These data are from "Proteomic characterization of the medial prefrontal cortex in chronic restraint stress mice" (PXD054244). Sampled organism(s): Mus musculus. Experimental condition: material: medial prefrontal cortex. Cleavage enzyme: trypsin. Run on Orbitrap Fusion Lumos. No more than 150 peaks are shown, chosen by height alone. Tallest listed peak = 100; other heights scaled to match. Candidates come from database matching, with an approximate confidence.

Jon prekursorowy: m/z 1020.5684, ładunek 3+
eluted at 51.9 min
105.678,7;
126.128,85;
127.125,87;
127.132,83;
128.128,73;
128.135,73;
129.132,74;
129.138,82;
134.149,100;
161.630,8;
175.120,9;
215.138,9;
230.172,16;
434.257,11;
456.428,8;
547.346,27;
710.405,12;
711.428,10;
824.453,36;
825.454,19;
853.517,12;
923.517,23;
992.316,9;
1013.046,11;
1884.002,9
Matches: {"[TMTpro]-ELYNVLPGGEK[TMTpro]EFVNLQGFAAR": "90%"}
Elemental formula: C128[13C]14H221N31[15N]4O39
Bond coverage: 6 of 21
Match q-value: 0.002
Species: Mus musculus
Observed mass: 3058.683 Da
Order not fixed by the main ion series: L6-A21
Peaks accounted for:
- 126.128: tag reporter
- 127.125: tag reporter
- 127.132: tag reporter
- 128.128: tag reporter
- 128.135: tag reporter
- 129.132: tag reporter
- 129.138: tag reporter
- 134.149: tag reporter
- 175.120: y1
- 434.257: b1
- 547.346: b2
- 710.405: b3
- 824.453: b4
- 825.454: b4 13C
- 923.517: b5